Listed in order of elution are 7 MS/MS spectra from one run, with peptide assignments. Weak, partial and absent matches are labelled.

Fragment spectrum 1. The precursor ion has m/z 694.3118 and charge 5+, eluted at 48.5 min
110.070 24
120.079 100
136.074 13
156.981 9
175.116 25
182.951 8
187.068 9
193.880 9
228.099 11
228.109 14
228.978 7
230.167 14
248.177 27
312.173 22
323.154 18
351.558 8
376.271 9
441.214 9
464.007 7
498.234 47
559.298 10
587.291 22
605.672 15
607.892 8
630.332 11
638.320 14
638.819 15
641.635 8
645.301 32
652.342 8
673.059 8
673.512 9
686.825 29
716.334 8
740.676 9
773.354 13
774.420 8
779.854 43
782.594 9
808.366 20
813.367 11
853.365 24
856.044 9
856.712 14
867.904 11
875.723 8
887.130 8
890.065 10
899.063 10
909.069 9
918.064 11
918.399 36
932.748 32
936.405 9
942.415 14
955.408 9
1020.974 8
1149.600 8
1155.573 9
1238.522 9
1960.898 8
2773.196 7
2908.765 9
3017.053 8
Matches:
#1 [TMT6plex]-DQGGAGEGLSRN[Deamidated]ANGFPYREEEEGAFGEHR isolated at M+1 | weak, 60%
#2 [TMT6plex]-DQGGAGEGLSRNAN[Deamidated]GFPYREEEEGAFGEHR isolated at M+1 | very weak, 30%
From protein: Microtubule-associated protein 2 (Map2, P20357); Organism: Mus musculus; Measured neutral mass: 3466.523 Da (M+1 peak)
Ion assignments for the first candidate:
110.070 24 H immonium
120.079 100 F immonium
136.074 13 Y immonium
156.981 9 unknown
175.116 25 y1
182.951 8 unknown
187.068 9 GE internal
193.880 9 unknown
228.099 11 unknown
228.109 14 unknown
228.978 7 unknown
230.167 14 cleaved tag
248.177 27 unknown
312.173 22 y2
323.154 18 y5^2+
351.558 8 unknown
376.271 9 unknown
441.214 9 y3
464.007 7 unknown
498.234 47 y4
559.298 10 a4
587.291 22 b4
605.672 15 unknown
607.892 8 unknown
630.332 11 unknown
638.320 14 unknown
638.819 15 unknown
641.635 8 unknown
645.301 32 y5
652.342 8 unknown
673.059 8 unknown
673.512 9 unknown
686.825 29 b12^2+
716.334 8 y6
740.676 9 unknown
773.354 13 y7
774.420 8 unknown
779.854 43 unknown
782.594 9 unknown
808.366 20 unknown
813.367 11 unknown
853.365 24 y14^2+
856.044 9 y22^3+
856.712 14 unknown
867.904 11 unknown
875.723 8 unknown
887.130 8 unknown
890.065 10 unknown
899.063 10 unknown
909.069 9 unknown
918.064 11 y24^3+
918.399 36 y24^3+ iso1
932.748 32 unknown
936.405 9 unknown
942.415 14 unknown
955.408 9 y16^2+
1020.974 8 unknown
1149.600 8 unknown
1155.573 9 unknown
1238.522 9 unknown
1960.898 8 unknown
2773.196 7 unknown
2908.765 9 unknown
3017.053 8 unknown

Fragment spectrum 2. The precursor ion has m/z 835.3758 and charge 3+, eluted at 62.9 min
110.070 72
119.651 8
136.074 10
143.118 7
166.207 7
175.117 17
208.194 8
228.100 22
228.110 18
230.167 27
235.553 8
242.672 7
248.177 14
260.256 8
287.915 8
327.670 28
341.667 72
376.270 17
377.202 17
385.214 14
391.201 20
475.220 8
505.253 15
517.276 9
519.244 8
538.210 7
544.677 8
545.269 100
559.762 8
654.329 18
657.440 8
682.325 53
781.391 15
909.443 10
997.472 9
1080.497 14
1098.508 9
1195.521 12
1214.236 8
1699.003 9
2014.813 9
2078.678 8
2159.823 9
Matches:
#1 [TMT6plex]-EGEHVIDQGDDGDNFYVID[Dehydrated]R | very weak, 25%
#2 [TMT6plex]-EGEHVIDQGDDGD[Dehydrated]NFYVIDR | very weak, 5%
#3 [TMT6plex]-EGEHVIDQGDD[Dehydrated]GDNFYVIDR | very weak, 5%
Measured neutral mass: 2503.106 Da
Ion assignments for the first candidate:
110.070 72 H immonium
119.651 8 unknown
136.074 10 Y immonium
143.118 7 unknown
166.207 7 unknown
175.117 17 y1
208.194 8 unknown
228.100 22 unknown
228.110 18 unknown
230.167 27 cleaved tag
235.553 8 unknown
242.672 7 unknown
248.177 14 unknown
260.256 8 unknown
287.915 8 unknown
327.670 28 unknown
341.667 72 b4^2+
376.270 17 unknown
377.202 17 unknown
385.214 14 y3
391.201 20 b5^2+
475.220 8 unknown
505.253 15 b7^2+
517.276 9 a3
519.244 8 unknown
538.210 7 unknown
544.677 8 unknown
545.269 100 b3
559.762 8 unknown
654.329 18 a4
657.440 8 unknown
682.325 53 b4
781.391 15 b5
909.443 10 unknown
997.472 9 unknown
1080.497 14 y9
1098.508 9 unknown
1195.521 12 y10
1214.236 8 unknown
1699.003 9 unknown
2014.813 9 unknown
2078.678 8 unknown
2159.823 9 unknown

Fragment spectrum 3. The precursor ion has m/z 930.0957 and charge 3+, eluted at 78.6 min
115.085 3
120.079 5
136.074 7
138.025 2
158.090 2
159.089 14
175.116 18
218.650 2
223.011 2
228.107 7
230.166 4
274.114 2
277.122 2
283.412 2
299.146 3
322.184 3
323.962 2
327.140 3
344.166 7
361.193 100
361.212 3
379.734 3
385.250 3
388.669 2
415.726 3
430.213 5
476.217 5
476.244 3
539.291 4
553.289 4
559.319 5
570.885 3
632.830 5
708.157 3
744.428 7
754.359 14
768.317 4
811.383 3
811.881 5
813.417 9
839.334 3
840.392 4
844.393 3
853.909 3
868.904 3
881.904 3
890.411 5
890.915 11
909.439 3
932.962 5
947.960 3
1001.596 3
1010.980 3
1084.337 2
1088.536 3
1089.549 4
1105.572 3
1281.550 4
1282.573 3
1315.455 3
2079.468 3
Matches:
#1 [TMT6plex]-TVERDFQWTDNTGLQYEN[Deamidated]WR | moderate, 80%
Measured neutral mass: 2787.265 Da
Ion assignments:
115.085 3 unknown
120.079 5 F immonium
136.074 7 Y immonium
138.025 2 unknown
158.090 2 y1-17
159.089 14 W immonium
175.116 18 y1
218.650 2 unknown
223.011 2 unknown
228.107 7 unknown
230.166 4 cleaved tag
274.114 2 unknown
277.122 2 unknown
283.412 2 unknown
299.146 3 unknown
322.184 3 unknown
323.962 2 unknown
327.140 3 unknown
344.166 7 y2-17
361.193 100 y2
361.212 3 unknown
379.734 3 unknown
385.250 3 unknown
388.669 2 unknown
415.726 3 b5^2+
430.213 5 unknown
476.217 5 y3
476.244 3 unknown
539.291 4 unknown
553.289 4 b7^2+
559.319 5 b3
570.885 3 unknown
632.830 5 unknown
708.157 3 unknown
744.428 7 unknown
754.359 14 b10^2+
768.317 4 y5
811.383 3 b11^2+
811.881 5 b11^2+ iso1
813.417 9 b5-17
839.334 3 unknown
840.392 4 unknown
844.393 3 unknown
853.909 3 unknown
868.904 3 unknown
881.904 3 b13-17^2+
890.411 5 b13^2+
890.915 11 unknown
909.439 3 unknown
932.962 5 unknown
947.960 3 unknown
1001.596 3 unknown
1010.980 3 b15^2+
1084.337 2 unknown
1088.536 3 b7-17
1089.549 4 unknown
1105.572 3 b7
1281.550 4 y10
1282.573 3 unknown
1315.455 3 unknown
2079.468 3 unknown

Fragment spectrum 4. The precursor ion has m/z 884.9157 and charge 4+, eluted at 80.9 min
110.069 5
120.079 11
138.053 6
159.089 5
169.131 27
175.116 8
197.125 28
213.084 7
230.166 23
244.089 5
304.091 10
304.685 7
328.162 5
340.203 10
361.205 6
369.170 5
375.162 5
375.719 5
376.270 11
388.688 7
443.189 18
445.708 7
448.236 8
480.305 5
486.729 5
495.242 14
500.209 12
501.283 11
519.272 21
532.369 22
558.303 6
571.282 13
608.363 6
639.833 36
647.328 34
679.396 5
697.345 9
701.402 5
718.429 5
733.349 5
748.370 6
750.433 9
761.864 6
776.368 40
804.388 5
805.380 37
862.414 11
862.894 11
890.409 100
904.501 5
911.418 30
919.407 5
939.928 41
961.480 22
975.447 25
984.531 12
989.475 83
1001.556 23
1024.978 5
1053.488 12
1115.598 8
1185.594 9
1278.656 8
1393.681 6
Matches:
#1 [TMT6plex]-MSAQENVPVMN[Deamidated]GVAGPDSEDYNPWADRK[TMT6plex] | moderate, 70%
#2 [TMT6plex]-MSAQENVPVMNGVAGPDSEDYNPWADRK[TMT6plex] isolated at M+1 | very weak, 20%
From protein: BAR/IMD domain-containing adapter protein 2 (Baiap2, Q8BKX1); Organism: Mus musculus; Measured neutral mass: 3535.634 Da
Ion assignments for the first candidate:
110.069 5 unknown
120.079 11 unknown
138.053 6 unknown
159.089 5 W immonium
169.131 27 VP-28 internal
175.116 8 unknown
197.125 28 VP internal
213.084 7 PD internal
230.166 23 cleaved tag
244.089 5 EN internal
304.091 10 MN[Deamidated]G internal
304.685 7 unknown
328.162 5 PVM internal
340.203 10 unknown
361.205 6 b1
369.170 5 unknown
375.162 5 YNP internal
375.719 5 unknown
376.270 11 y1
388.688 7 unknown
443.189 18 PVMN[Deamidated] internal
445.708 7 unknown
448.236 8 b2
480.305 5 unknown
486.729 5 unknown
495.242 14 unknown
500.209 12 PVMN[Deamidated]G internal
501.283 11 y6^2+
519.272 21 b3
532.369 22 y2
558.303 6 y7^2+
571.282 13 unknown
608.363 6 unknown
639.833 36 y8^2+
647.328 34 b4
679.396 5 unknown
697.345 9 y9^2+
701.402 5 y4-17
718.429 5 y4
733.349 5 unknown
748.370 6 a5
750.433 9 unknown
761.864 6 y10^2+
776.368 40 b5
804.388 5 unknown
805.380 37 y11^2+
862.414 11 a6
862.894 11 y12^2+
890.409 100 b6
904.501 5 y5
911.418 30 y13^2+
919.407 5 unknown
939.928 41 y14^2+
961.480 22 a7
975.447 25 y15^2+
984.531 12 y6-17
989.475 83 b7
1001.556 23 y6
1024.978 5 y16^2+
1053.488 12 y17^2+
1115.598 8 y7
1185.594 9 b9
1278.656 8 y8
1393.681 6 y9

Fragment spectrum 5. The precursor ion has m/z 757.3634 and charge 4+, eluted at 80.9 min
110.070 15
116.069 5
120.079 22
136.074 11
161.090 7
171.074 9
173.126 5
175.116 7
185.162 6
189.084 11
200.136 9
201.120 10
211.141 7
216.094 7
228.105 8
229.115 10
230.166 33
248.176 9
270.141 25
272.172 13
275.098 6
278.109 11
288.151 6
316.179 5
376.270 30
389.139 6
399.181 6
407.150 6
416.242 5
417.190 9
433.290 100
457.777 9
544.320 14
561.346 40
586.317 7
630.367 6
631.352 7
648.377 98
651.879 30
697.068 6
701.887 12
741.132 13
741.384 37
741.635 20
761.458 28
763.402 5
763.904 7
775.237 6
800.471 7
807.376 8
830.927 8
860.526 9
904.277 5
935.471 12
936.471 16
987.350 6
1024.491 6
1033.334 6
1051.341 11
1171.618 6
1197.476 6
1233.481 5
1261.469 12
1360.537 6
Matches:
#1 STVEYNIFEGM[Oxidation]EC[Carbamidomethyl]HGSPLVVISQGK[TMT6plex] | strong, 90%
Chemical formula: C129[13C]4H209N32[15N]O43S2; Calculated mass: 3025.4728 Da; Precursor mass error: -15.9 ppm; From protein: Dihydropyrimidinase-related protein 1 (Crmp1, P97427); Organism: Mus musculus; Measured neutral mass: 3025.424 Da; Residues the ladder does not order: S1-T2, Y5-I7, F8-V19
Ion assignments:
110.070 15 H immonium
116.069 5 unknown
120.079 22 F immonium
136.074 11 Y immonium
161.090 7 a2
171.074 9 b2-18
173.126 5 TV-28 internal
175.116 7 unknown
185.162 6 unknown
189.084 11 b2
200.136 9 unknown
201.120 10 TV internal
211.141 7 PL internal
216.094 7 SQ internal
228.105 8 unknown
229.115 10 VE internal
230.166 33 cleaved tag
248.176 9 unknown
270.141 25 b3-18
272.172 13 unknown
275.098 6 unknown
278.109 11 YN internal
288.151 6 b3
316.179 5 y4-17^2+
376.270 30 y1
389.139 6 EYN-18 internal
399.181 6 b4-18
407.150 6 EYN internal
416.242 5 unknown
417.190 9 b4
433.290 100 y2
457.777 9 unknown
544.320 14 y3-17
561.346 40 y3
586.317 7 unknown
630.367 6 y4-18
631.352 7 y4-17
648.377 98 y4
651.879 30 unknown
697.068 6 unknown
701.887 12 unknown
741.132 13 unknown
741.384 37 unknown
741.635 20 unknown
761.458 28 y5
763.402 5 unknown
763.904 7 unknown
775.237 6 unknown
800.471 7 unknown
807.376 8 b7
830.927 8 unknown
860.526 9 y6
904.277 5 unknown
935.471 12 unknown
936.471 16 unknown
987.350 6 unknown
1024.491 6 unknown
1033.334 6 unknown
1051.341 11 unknown
1171.618 6 unknown
1197.476 6 unknown
1233.481 5 unknown
1261.469 12 unknown
1360.537 6 unknown

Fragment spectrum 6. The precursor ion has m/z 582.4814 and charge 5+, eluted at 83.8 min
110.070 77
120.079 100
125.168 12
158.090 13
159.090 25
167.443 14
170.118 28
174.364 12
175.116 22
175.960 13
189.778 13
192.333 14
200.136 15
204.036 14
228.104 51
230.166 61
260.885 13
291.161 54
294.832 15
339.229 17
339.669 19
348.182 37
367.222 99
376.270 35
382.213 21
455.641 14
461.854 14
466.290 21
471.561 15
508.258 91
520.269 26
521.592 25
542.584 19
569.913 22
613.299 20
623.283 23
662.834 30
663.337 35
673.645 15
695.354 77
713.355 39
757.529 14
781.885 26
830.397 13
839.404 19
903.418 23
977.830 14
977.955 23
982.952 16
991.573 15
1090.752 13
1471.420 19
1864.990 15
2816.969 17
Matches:
#1 [TMT6plex]-HVDNIM[Oxidation]FENHTVADRFLDFWR isolated at M+1 | strong, 90%
#2 [TMT6plex]-HVDNIM[Oxidation]FEN[Deamidated]HTVADRFLDFWR | very weak, 5%
Chemical formula: C129[13C]4H192N35[15N]O36S; Calculated mass: 2906.4125 Da; From protein: Nuclear protein localization protein 4 homolog (Nploc4, P60670); Organism: Mus musculus; Measured neutral mass: 2907.371 Da (M+1 peak); Residues the ladder does not order: I5-F7, E8-N9, A13-D14, R15-L17, F19-W20
Ion assignments for the first candidate:
110.070 77 H immonium
120.079 100 F immonium
125.168 12 unknown
158.090 13 y1-17
159.090 25 W immonium
167.443 14 unknown
170.118 28 unknown
174.364 12 unknown
175.116 22 y1
175.960 13 unknown
189.778 13 unknown
192.333 14 unknown
200.136 15 unknown
204.036 14 unknown
228.104 51 unknown
230.166 61 cleaved tag
260.885 13 unknown
291.161 54 b3^2+
294.832 15 unknown
339.229 17 a1
339.669 19 b4-17^2+
348.182 37 b4^2+
367.222 99 b1
376.270 35 unknown
382.213 21 unknown
455.641 14 unknown
461.854 14 unknown
466.290 21 b2
471.561 15 unknown
508.258 91 y3
520.269 26 y7^2+
521.592 25 y12^3+
542.584 19 unknown
569.913 22 unknown
613.299 20 y9^2+
623.283 23 y4
662.834 30 y10^2+
663.337 35 y10^2+ iso1
673.645 15 unknown
695.354 77 b4
713.355 39 y11^2+
757.529 14 unknown
781.885 26 y12^2+
830.397 13 y13-17^2+
839.404 19 unknown
903.418 23 y14^2+
977.830 14 unknown
977.955 23 unknown
982.952 16 unknown
991.573 15 unknown
1090.752 13 unknown
1471.420 19 unknown
1864.990 15 unknown
2816.969 17 unknown

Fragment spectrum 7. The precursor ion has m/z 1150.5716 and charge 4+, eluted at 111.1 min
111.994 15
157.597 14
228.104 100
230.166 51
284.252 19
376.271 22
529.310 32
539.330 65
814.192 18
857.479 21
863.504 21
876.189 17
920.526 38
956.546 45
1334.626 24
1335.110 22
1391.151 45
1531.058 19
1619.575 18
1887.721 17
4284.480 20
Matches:
#1 [TMT6plex]-IADISQVYTQNAEMRPLGC[Carbamidomethyl]C[Carbamidomethyl]MILIGIDEEQGPQVYK[TMT6plex] isolated at M+1 | strong, 90%
Chemical formula: C194[13C]8H327N49[15N]2O62S4; Calculated mass: 4597.3095 Da; From protein: Proteasome subunit alpha type-6 (Psma6, Q9QUM9); Organism: Mus musculus; Measured neutral mass: 4598.257 Da (M+1 peak); Residues the ladder does not order: I1-D3, I4-Q6, Y8-I22, L23-Q30, P32-V34
Ion assignments:
111.994 15 unknown
157.597 14 unknown
228.104 100 unknown
230.166 51 cleaved tag
284.252 19 unknown
376.271 22 y1
529.310 32 b3
539.330 65 y2
814.192 18 unknown
857.479 21 b6
863.504 21 y5
876.189 17 unknown
920.526 38 y6
956.546 45 b7
1334.626 24 unknown
1335.110 22 unknown
1391.151 45 b22^2+
1531.058 19 unknown
1619.575 18 unknown
1887.721 17 unknown
4284.480 20 unknown

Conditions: In terms of species, the sample is from Mus musculus. Enzyme used for proteolysis: trypsin. Run on Orbitrap Exploris 240, fragmented with HCD.